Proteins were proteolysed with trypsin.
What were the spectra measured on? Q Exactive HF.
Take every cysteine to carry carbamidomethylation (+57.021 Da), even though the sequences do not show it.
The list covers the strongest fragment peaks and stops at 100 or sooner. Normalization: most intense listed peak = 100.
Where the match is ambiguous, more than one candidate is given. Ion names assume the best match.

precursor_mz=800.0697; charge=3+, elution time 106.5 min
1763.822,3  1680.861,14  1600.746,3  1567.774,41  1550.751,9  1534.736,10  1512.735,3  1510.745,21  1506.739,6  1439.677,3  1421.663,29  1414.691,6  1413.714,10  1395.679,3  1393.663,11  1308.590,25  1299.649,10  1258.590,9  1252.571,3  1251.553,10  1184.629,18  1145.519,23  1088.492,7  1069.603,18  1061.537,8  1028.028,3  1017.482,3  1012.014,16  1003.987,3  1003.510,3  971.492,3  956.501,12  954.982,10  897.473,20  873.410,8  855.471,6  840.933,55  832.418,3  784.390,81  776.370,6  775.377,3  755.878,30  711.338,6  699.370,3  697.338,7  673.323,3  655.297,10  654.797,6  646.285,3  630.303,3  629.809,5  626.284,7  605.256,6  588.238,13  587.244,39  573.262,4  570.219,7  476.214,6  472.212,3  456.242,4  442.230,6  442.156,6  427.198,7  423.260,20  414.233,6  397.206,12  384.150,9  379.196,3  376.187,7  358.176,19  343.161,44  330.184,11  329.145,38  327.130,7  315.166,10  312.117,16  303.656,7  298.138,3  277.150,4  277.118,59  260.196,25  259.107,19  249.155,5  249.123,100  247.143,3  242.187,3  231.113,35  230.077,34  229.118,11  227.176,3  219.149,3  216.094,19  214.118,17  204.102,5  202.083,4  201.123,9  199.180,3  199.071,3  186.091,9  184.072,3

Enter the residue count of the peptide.
Its length is 20 residues.

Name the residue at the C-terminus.
Lysine (K)

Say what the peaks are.
260.20 [y2 +IK], 423.26 [y3 +Y], 699.37 [y5 +FE], 855.47 [y6 +R], 1069.60 [y8 +IT], 1184.63 [y9 +D], 1299.65 [y10 +D], 1510.75 [y12 +PN], 755.88 [y12^2], 1567.77 [y13 +G], 784.39 [y13^2], 1680.86 [y14 +L], 840.93 [y14^2], 897.47 [y15^2 +I], 954.98 [y16^2 +D], 1012.01 [y17^2 +N], 1061.54 [y18^2 +V], 277.12 [b2 +EF], 376.19 [b3 +V], 605.26 [b5 +ND], 242.19 [y2-H2O], 1395.68 [y11-H2O], 1550.75 [y13-NH3], 775.38 [y13-H2O^2], 832.42 [y14-NH3^2], 259.11 [b2-H2O], 358.18 [b3-H2O], 587.24 [b5-H2O], 249.12 [a2], 199.18 [IL-CO internal], 201.12 [DI-CO internal], 202.08 [ND-CO internal], 214.12 [VN internal], 219.15 [FV-CO internal], 227.18 [IL internal], 229.12 [DI internal], 230.08 [ND internal], 247.14 [FV internal], 327.13 [PND internal], 329.15 [VND internal], 343.16 [NDI internal], 384.15 [GPND internal], 442.16 [PNDD internal], 442.23 [VNDI internal], 456.24 [NDIL internal], 476.21 [FVND internal]

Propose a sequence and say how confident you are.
{"EFVNDILGPNDDITRFEYIK": "99%"}